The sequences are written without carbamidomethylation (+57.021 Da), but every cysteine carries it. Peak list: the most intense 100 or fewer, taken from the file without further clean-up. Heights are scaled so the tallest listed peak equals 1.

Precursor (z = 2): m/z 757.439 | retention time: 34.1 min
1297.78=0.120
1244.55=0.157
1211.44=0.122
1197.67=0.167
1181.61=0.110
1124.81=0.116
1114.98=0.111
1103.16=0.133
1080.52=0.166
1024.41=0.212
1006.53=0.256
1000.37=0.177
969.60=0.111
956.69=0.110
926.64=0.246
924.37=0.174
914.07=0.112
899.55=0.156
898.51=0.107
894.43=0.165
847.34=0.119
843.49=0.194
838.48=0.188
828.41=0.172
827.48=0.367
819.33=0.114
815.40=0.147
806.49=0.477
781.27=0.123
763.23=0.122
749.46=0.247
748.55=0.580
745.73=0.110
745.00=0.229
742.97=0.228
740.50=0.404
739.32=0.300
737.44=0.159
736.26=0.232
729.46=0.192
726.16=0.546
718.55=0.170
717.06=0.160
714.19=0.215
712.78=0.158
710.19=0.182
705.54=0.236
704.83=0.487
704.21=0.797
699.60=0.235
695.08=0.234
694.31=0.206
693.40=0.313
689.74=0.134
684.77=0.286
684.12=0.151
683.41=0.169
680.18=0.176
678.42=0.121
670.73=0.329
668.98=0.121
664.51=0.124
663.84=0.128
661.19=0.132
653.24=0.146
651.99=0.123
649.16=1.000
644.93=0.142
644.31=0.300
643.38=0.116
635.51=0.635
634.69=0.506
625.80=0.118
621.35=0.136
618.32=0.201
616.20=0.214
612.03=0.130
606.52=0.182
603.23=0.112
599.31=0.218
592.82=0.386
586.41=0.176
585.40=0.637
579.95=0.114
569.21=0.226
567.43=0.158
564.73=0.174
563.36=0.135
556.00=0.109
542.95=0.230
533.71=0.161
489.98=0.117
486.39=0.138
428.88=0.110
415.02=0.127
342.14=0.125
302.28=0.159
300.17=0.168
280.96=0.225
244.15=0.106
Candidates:
  LRDEAGGKAWLVAK - 95%
Molecular formula: C68H112N20O19; Calculated monoisotopic mass: 1512.8413 Da; Bond coverage: 7 of 13; Measured neutral mass: 1512.863 Da; Residues the ladder does not order: L1-R2, D3-A5, W10-L11, A13-K14
Annotated peaks: 649.16 b12++, 585.40 b5+, 748.55 precursor-H2O++, 827.48 b8+, 699.60 b7+, 586.41 b5+ M+1, 828.41 b8+ M+1, 1197.67 b11+, 567.43 b5-H2O+, 1244.55 y12+, 815.40 y7+, 486.39 a4+, 898.51 b9+

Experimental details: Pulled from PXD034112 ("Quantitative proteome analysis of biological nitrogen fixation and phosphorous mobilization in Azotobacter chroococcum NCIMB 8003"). Cells washed in phosphate buffer, sonicated, proteins precipitated with 2D Clean-Up kit, resuspended in urea buffer; label-free LC-MS/MS on Orbitrap Fusion. Sample conditions: organism: Azotobacter chroococcum; strain: NCIMB 8003; material: cells. Digestion enzyme: trypsin. Fragmentation: CID; instrument: Orbitrap Fusion. Expect fragment mass errors of up to 0.5 m/z.